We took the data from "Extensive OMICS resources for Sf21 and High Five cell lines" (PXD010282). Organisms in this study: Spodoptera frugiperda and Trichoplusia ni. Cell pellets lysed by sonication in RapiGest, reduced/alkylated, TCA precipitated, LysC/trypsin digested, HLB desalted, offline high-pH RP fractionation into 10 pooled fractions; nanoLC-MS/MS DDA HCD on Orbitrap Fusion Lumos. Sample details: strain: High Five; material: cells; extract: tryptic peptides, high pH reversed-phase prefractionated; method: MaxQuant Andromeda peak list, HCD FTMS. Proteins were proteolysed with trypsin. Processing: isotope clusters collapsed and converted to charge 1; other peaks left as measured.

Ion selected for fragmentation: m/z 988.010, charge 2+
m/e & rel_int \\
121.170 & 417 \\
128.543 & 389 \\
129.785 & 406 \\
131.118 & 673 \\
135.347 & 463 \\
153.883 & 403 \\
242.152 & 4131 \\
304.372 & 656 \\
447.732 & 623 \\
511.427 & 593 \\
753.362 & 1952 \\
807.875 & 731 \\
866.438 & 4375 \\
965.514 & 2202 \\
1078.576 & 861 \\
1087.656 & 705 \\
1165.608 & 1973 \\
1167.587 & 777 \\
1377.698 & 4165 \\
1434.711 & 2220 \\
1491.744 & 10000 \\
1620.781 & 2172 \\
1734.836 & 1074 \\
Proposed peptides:
  LQLEGGPDSLVLSQEAYR [secure]
Bond coverage: 10 of 17
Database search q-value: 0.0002
Protein match: non-specific serine/threonine protein kinase (LOC113498229, A0A7E5W023)
Residues: 2584-2601
Taxon: Trichoplusia ni
Peak labels:
- y6, 753.362
- y7, 866.438
- y8, 965.514
- y9, 1078.576
- y10, 1165.608
- y12, 1377.698
- y13, 1434.711
- y14, 1491.744
- y15, 1620.781
- b2, 242.152